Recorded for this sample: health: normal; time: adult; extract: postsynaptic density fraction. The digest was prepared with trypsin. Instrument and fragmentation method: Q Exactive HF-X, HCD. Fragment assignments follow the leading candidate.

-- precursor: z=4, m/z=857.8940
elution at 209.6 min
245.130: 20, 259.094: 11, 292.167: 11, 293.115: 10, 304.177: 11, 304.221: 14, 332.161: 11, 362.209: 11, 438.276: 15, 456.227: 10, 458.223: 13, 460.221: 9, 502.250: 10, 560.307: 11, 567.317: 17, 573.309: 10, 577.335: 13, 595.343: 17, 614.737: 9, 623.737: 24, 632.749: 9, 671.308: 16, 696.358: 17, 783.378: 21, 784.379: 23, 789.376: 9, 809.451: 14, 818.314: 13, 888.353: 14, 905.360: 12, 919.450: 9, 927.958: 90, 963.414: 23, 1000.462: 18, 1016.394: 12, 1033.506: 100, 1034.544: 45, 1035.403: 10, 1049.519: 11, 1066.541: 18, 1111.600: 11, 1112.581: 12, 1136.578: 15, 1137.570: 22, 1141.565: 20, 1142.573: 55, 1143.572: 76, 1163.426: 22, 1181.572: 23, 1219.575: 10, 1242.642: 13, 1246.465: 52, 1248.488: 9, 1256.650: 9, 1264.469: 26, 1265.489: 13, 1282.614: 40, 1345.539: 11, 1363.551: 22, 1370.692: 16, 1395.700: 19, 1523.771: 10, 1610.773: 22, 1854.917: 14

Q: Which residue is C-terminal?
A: The residue is lysine (K).

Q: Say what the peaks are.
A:
* 1033.51 = y(17)(2+)
* 927.96 = y(15)(2+)
* 1246.47 = b(12)-H2O
* 1282.61 = y(10)
* 1264.47 = b(12)
* 623.74 = b(12)-H2O(2+)
* 1181.57 = y(9)
* 1163.43 = b(11)
* 1363.55 = b(13)
* 1610.77 = y(13)
* 245.13 = internal-PF
* 1395.70 = y(11)
* 1066.54 = y(8)
* 696.36 = y(5)
* 567.32 = y(4)
* 438.28 = y(3)
* 1854.92 = y(15)
* 809.45 = y(6)
* 818.31 = b(8)
* 458.22 = internal-QLTD
* 1016.39 = b(10)-H2O
* 905.36 = b(9)
* 332.16 = internal-PFS
* 259.09 = internal-EE
* 1049.52 = y(8)-NH3
* 1345.54 = b(13)-H2O
* 292.17 = internal-YK
* 1523.77 = y(12)
* 293.12 = internal-EY
* 456.23 = internal-PNPF
* 460.22 = internal-PFSQ
* 632.75 = b(12)(2+)
* 919.45 = y(15)-NH3(2+)

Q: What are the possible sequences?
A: GDADTKDDSEETVPNPFSQLTDQELEEYKK
Est. probability: 99%

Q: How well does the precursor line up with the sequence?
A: The calculated value is m/z 857.8930, and the resulting error is +1.2 ppm.

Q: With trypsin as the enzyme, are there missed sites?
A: 2 in total, after K6 and K29.